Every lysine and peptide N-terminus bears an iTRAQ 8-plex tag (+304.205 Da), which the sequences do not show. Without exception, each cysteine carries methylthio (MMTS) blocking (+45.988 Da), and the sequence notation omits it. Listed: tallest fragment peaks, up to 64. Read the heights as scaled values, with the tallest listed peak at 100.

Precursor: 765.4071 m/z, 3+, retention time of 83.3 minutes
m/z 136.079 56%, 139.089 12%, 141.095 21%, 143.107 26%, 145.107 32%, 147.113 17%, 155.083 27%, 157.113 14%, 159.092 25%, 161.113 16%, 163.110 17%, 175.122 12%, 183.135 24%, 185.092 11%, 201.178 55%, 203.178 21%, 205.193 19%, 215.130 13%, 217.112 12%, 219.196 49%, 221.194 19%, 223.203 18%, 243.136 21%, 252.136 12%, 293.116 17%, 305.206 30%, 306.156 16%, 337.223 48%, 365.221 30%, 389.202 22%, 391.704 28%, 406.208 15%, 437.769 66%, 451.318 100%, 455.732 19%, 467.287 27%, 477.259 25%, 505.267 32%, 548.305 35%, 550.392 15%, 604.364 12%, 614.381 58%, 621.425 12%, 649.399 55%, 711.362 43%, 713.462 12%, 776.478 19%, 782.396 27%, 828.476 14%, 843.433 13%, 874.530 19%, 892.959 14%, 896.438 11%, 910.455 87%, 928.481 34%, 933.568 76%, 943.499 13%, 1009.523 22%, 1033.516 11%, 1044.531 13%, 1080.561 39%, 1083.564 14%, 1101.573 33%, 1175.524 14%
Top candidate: GN(deam)AYAQVAIGTDDVYK
Estimated probability: 0.98
Competing matches: -
Calculated mass: 2293.2052 Da
Cleavages seen: 12 of 15
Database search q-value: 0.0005
Precursor neutral mass: 2293.199 Da
Assigned peaks:
m/z 136.079 56% (imm(Y)), 139.089 12% (none), 141.095 21% (none), 143.107 26% (none), 145.107 32% (none), 147.113 17% (none), 155.083 27% (none), 157.113 14% (none), 159.092 25% (none), 161.113 16% (none), 163.110 17% (none), 175.122 12% (none), 183.135 24% (none), 185.092 11% (none), 201.178 55% (none), 203.178 21% (none), 205.193 19% (none), 215.130 13% (none), 217.112 12% (none), 219.196 49% (none), 221.194 19% (none), 223.203 18% (none), 243.136 21% (none), 252.136 12% (none), 293.116 17% (none), 305.206 30% (none), 306.156 16% (none), 337.223 48% (none), 365.221 30% (none), 389.202 22% (none), 391.704 28% (none), 406.208 15% (none), 437.769 66% (none), 451.318 100% (y1), 455.732 19% (none), 467.287 27% (none), 477.259 25% (b2), 505.267 32% (none), 548.305 35% (b3), 550.392 15% (none), 604.364 12% (none), 614.381 58% (y2), 621.425 12% (none), 649.399 55% (none), 711.362 43% (b4), 713.462 12% (none), 776.478 19% (none), 782.396 27% (b5), 828.476 14% (y4), 843.433 13% (none), 874.530 19% (none), 892.959 14% (none), 896.438 11% (none), 910.455 87% (b6), 928.481 34% (none), 933.568 76% (none), 943.499 13% (y5), 1009.523 22% (b7), 1033.516 11% (none), 1044.531 13% (none), 1080.561 39% (b8), 1083.564 14% (y7-18), 1101.573 33% (y7), 1175.524 14% (none)

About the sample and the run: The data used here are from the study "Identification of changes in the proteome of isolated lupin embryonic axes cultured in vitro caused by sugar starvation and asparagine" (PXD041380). Species listed for the study: Lupinus albus and Lupinus mutabilis. Digestion: trypsin. Measurements were performed with Q Exactive as the instrument.